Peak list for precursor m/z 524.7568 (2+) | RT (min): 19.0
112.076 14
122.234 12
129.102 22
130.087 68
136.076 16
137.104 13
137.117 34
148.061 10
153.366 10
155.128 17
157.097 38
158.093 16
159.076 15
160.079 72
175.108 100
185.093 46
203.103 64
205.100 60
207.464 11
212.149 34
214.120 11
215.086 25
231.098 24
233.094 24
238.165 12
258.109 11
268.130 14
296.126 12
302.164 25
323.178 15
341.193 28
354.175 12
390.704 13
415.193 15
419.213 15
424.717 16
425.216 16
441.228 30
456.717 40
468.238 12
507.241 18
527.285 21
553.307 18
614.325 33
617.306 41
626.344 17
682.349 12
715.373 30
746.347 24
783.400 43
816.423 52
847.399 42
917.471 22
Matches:
#1 MTTTSSVEGK[+8.0142], 0.99
Modified residues: a heavy SILAC label on K10
Chemical formula: C35[13C]6H73N9[15N]2O18S
Calculated mass: 1047.4998 Da
Error: -0.7 ppm
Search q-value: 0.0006
Precursor neutral mass: 1047.499 Da
Order taken from the database: S6-V7
Fragment annotation:
| m/z | ion |
|---|---|
| 155.128 | y1+ +K[+8.0142] |
| 212.149 | y2+ +G |
| 341.193 | y3+ +E |
| 527.285 | y5+ +SV |
| 614.325 | y6+ +S |
| 715.373 | y7+ +T |
| 816.423 | y8+ +T |
| 917.471 | y9+ +T |
| 233.094 | b2+ +MT |
| 137.117 | y1-H2O+ |
| 323.178 | y3-H2O+ |
| 215.086 | b2-H2O+ |
| 205.100 | a2+ |

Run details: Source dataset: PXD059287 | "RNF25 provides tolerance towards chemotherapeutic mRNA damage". Sample organism: Homo sapiens. Experimental condition: strain: HAP1; material: cells; dose: 5 µM; time: 4 hours; extract: diGly (ubiquitin remnant) peptide enrichment. Protein digestion was performed with trypsin. The mass spectrometer used was Q Exactive Plus, with HCD as the fragmentation method.